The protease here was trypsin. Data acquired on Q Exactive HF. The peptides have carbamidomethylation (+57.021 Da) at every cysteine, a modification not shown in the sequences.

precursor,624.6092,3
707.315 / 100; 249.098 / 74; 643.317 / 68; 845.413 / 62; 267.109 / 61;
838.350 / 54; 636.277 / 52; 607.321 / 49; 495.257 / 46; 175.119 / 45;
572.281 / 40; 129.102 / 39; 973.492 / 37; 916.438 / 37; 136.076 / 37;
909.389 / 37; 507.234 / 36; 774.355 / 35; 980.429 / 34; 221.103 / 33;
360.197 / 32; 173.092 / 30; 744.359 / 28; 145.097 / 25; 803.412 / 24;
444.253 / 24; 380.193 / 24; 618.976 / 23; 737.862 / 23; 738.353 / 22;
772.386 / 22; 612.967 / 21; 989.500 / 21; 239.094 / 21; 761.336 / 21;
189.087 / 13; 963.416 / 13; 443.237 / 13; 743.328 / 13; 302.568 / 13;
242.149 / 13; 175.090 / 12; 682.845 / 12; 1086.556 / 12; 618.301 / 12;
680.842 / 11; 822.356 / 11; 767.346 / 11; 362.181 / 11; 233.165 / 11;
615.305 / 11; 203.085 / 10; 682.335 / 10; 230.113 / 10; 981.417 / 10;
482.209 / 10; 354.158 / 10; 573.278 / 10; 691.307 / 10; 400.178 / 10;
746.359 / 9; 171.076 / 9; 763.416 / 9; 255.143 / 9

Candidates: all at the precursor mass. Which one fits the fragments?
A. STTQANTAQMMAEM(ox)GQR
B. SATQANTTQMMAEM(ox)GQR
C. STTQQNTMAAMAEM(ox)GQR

Answer: C

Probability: 0.99
Ion assignments: b(2)-H2O+ 171.076, y(1)+ 175.119, b(2)+ 189.087, y(6)++ 354.158, y(3)+ 360.197, b(4)-H2O+ 400.178, y(4)-CH4SO+ 443.237, y(9)-NH3++ 482.209, y(4)+ 507.234, y(5)-CH4SO+ 572.281, y(5)+ 636.277, y(6)-CH4SO+ 643.317, y(6)+ 707.315, b(7)-H2O+ 743.328, b(7)+ 761.336, y(7)-CH4SO+ 774.355, y(7)+ 838.350, y(8)+ 909.389, b(9)+ 963.416, y(9)+ 980.429